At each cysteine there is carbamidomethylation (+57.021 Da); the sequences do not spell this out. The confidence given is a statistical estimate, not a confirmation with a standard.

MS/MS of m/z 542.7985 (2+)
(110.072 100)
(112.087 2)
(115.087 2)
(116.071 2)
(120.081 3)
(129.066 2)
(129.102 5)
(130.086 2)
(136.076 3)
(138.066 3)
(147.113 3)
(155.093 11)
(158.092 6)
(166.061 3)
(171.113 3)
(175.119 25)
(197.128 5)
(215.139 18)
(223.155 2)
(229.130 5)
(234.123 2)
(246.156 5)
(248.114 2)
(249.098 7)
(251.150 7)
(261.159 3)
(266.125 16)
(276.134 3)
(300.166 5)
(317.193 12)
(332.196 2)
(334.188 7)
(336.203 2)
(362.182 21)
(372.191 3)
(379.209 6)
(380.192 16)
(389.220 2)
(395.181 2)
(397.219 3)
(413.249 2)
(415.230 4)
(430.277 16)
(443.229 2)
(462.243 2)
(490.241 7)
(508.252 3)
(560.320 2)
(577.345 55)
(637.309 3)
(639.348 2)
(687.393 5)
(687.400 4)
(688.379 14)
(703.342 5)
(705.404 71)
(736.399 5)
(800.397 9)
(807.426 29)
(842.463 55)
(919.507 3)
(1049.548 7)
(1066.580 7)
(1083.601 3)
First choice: ELHQFLAAR
Confidence: 99%
Next best: none found
Calculated mass: 1083.5825 Da
Error: -0.1 ppm
Share of listed intensity explained: 75%
Backbone bonds with an ion: 7 of 8
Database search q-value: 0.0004
Measured neutral mass: 1083.582 Da
Peak identities:
mz,ion
175.119,y1+
246.156,y2+
317.193,y3+
430.277,y4+
577.345,y5+
705.404,y6+
842.463,y7+
380.192,b3+
508.252,b4+
158.092,y1-NH3+
229.130,y2-NH3+
300.166,y3-NH3+
413.249,y4-NH3+
560.320,y5-NH3+
688.379,y6-NH3+
362.182,b3-H2O+
490.241,b4-H2O+
637.309,b5-H2O+
215.139,a2+
223.155,internal LH-CO
251.150,internal LH
261.159,internal FL
266.125,internal HQ
276.134,internal QF
332.196,internal FLA
379.209,internal LHQ
389.220,internal QFL
110.072,imm H
112.087,imm R-NH3
120.081,imm F

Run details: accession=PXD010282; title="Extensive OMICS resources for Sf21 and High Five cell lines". Organisms in this study: Spodoptera frugiperda and Trichoplusia ni. Proteins were digested with trypsin. Multiply charged fragments may be listed at their singly charged m/z, since the data were charge-deconvoluted.